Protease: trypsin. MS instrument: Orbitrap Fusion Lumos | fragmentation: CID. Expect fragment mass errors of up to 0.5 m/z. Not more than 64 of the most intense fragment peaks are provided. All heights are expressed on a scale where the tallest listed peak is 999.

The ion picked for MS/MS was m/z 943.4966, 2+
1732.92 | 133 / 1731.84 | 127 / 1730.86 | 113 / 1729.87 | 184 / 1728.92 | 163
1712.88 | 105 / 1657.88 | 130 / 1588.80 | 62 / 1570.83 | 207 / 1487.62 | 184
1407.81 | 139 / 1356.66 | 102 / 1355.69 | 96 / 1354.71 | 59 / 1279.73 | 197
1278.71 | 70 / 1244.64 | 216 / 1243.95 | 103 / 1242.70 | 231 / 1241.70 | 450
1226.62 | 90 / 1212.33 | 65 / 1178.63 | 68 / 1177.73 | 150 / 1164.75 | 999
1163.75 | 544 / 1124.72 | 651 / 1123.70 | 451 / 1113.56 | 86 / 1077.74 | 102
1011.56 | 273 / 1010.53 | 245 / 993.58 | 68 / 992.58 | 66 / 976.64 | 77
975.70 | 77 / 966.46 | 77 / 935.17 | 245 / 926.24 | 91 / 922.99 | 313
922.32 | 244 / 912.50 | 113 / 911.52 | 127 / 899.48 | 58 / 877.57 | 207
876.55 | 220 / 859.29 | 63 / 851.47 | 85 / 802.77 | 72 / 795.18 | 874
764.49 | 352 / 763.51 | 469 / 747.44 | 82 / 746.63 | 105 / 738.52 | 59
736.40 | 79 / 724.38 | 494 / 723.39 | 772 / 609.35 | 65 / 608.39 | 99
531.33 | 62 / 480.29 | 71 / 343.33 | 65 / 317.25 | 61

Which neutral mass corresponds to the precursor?
Take the m/z, subtract 1.00728, multiply what remains by 2, and you get 1884.979 Da.

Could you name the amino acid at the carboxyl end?
Arginine, i.e. R.

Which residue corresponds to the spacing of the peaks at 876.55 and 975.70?
The spacing of 99.15 matches valine (V), whose residue mass is 99.07.

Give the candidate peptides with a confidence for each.
[TMT6plex]-SYQDSTVLPQSIYR
Posterior probability: 99%

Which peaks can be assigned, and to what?
763.51 is y6 | 876.55 is y7 | 975.70 is y8 | 1163.75 is y10 | 1278.71 is y11 | 317.25 is b1 | 480.29 is b2 | 608.39 is b3 | 723.39 is b4 | 911.52 is b6 | 1010.53 is b7 | 1123.70 is b8 | 992.58 is b7-H2O | 993.58 is b7-NH3 | 1407.81 is a11

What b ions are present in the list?
b1, b2, b3, b4, b6, b7 and b8.